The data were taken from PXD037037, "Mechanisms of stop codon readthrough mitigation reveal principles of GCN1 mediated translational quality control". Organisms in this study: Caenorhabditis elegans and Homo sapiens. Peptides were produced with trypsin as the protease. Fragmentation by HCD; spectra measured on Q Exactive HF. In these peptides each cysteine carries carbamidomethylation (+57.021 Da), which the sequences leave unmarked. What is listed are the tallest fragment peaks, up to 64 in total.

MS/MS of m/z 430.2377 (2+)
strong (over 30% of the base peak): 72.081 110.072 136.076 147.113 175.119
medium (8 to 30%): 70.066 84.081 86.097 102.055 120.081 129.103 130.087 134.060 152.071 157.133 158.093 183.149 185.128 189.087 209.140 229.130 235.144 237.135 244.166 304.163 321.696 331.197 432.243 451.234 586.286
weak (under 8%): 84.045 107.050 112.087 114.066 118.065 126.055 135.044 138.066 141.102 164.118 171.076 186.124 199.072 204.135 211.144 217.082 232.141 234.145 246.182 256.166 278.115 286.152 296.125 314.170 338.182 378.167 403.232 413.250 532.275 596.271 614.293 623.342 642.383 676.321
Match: HVVDYVK (confidence 0.98)
Theoretical neutral mass: 858.4600 Da; Matched intensity: 42%; Bonds covered: 4 of 6; Organism: Caenorhabditis elegans; Observed mass: 858.461 Da; Order not fixed by the main ion series: H1-V2, V3-D4
Peak labels: 136.08 immonium Y; 110.07 immonium H; 147.11 y1; 72.08 immonium V; 209.14 a2; 130.09 y1-NH3; 129.10 y1-H2O; 84.08 immonium K-NH3; 237.14 b2; 451.23 b4; 614.29 b5; 378.17 int. VDY; 246.18 y2; 623.34 y5; 314.17 int. VVD